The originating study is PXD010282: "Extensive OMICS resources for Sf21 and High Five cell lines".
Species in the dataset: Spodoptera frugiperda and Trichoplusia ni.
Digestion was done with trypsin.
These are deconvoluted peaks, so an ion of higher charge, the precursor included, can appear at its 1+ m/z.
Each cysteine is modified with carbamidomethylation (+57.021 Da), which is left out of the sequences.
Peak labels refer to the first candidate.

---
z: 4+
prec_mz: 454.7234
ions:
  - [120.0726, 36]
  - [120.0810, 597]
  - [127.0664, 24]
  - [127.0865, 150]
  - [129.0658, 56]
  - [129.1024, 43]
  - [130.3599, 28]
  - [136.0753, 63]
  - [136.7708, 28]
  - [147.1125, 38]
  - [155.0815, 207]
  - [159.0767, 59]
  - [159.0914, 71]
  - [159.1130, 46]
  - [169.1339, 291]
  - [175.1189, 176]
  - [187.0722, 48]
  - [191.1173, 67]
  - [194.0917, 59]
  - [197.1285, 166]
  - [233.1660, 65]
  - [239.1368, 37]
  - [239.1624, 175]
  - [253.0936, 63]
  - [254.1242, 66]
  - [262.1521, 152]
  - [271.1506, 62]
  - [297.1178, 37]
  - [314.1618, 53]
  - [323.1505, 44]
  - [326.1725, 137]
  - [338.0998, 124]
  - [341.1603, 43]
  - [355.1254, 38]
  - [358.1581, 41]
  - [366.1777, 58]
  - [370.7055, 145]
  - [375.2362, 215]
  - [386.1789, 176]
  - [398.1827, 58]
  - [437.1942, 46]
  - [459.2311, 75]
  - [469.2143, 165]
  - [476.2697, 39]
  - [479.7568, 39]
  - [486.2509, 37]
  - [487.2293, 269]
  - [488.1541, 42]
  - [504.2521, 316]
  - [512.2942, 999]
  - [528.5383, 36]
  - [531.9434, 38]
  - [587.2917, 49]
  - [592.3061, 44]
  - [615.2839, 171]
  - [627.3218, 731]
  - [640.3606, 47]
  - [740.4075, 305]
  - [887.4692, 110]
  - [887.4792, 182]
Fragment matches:
120.08 → immonium F
159.08 → int DA-CO
175.12 → y1
187.07 → int DA
253.09 → int DH
254.12 → b2-NH3
262.15 → y2
271.15 → b2
314.16 → y5++
366.18 → int IDH
370.71 → y6++
375.24 → y3
386.18 → b3
459.23 → a4
469.21 → b4-H2O
479.76 → y8++
487.23 → b4
512.29 → y4
587.29 → a5
592.31 → y10-H2O++
615.28 → b5
627.32 → y5
740.41 → y6
887.47 → y7
Likeliest peptide: NRDTQQDAFIDHLSR (99%)
Modifications: none
Chemical formula: C75H118N26O27
Monoisotopic mass: 1814.8660 Da
Error: -0.8 ppm
Stretches of unproven order: N1-R2, Q6-D7